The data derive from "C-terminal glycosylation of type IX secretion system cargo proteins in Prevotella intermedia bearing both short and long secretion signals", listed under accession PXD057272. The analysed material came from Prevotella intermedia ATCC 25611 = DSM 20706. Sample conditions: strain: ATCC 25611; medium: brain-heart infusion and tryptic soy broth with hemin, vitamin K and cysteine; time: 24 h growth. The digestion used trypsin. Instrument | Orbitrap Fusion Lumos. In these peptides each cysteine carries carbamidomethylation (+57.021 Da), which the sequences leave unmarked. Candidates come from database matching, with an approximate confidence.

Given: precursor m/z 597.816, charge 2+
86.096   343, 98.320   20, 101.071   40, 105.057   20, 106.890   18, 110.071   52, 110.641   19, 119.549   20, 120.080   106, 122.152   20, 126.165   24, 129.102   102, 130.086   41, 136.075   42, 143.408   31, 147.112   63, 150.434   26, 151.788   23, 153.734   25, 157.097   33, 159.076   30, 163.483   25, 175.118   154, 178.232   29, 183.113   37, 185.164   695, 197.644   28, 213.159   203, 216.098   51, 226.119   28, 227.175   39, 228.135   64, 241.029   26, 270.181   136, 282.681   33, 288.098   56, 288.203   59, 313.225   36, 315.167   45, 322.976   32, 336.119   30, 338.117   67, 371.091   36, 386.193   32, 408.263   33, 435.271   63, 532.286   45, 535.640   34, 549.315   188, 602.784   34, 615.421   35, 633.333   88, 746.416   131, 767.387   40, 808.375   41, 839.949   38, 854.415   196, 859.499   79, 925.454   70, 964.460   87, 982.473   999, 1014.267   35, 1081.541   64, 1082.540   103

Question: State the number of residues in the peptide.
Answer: 10 residues long.

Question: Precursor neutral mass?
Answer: 1193.617 Da, calculated as (m/z − 1.00728) × 2.

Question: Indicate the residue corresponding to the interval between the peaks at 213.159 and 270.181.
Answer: The peaks are 57.022 apart, matching glycine (G) with residue mass 57.021.

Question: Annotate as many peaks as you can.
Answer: y1 at 175.118 | y2 at 288.203 | y3 at 435.271 | y4 at 549.315 | y5 at 767.387 | y6 at 854.415 | y7 at 925.454 | y8 at 982.473 | y9 at 1081.541 | b2 at 213.159 | b3 at 270.181 | y4-NH3 at 532.286 | y8-H2O at 964.460 | a2 at 185.164 | internal-VG-CO at 129.102 | internal-VG at 157.097 | internal-AS at 159.076 | internal-GAS at 216.098 | internal-VGA at 228.135 | internal-VGAS at 315.167 | Imm-L/I at 86.096 | Imm-F at 120.080

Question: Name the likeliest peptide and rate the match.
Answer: LVGASW[+31.9898]NFIR, 0.90

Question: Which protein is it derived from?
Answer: Cell division protein FtsX (CTM50_06020, A0A2A6EPX8), residues 201 to 210 (not unique: other genes encoding it, 4).